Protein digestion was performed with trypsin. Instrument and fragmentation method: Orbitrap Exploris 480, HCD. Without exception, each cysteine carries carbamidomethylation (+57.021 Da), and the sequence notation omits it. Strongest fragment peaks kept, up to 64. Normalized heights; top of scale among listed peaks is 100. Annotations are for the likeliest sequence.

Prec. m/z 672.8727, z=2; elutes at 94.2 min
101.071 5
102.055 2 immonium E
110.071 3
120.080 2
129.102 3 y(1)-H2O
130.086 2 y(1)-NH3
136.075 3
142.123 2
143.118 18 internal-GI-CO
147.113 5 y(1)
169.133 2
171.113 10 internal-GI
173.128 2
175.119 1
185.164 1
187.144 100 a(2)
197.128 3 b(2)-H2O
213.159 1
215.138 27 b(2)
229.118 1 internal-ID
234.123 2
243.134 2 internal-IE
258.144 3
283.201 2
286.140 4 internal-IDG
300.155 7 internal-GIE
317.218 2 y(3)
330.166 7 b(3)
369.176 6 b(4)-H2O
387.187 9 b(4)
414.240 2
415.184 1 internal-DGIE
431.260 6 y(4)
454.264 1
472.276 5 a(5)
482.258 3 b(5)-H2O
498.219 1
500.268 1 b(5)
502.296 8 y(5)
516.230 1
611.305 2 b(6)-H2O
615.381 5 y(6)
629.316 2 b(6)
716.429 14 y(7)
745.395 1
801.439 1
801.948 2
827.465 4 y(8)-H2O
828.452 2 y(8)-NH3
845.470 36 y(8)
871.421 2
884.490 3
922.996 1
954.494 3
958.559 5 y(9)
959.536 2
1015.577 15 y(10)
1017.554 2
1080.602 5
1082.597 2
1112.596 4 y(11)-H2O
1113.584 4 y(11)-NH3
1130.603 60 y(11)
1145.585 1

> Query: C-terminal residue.
K = lysine.

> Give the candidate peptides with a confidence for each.
TIDGIETLANGIK
P(correct): 0.99
Runners-up: none in contention

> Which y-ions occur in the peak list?
y1, y3, y4, y5, y6, y7, y8, y9, y10 and y11.

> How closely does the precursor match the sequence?
m/z (calc) = 672.8721; error = +0.9 ppm.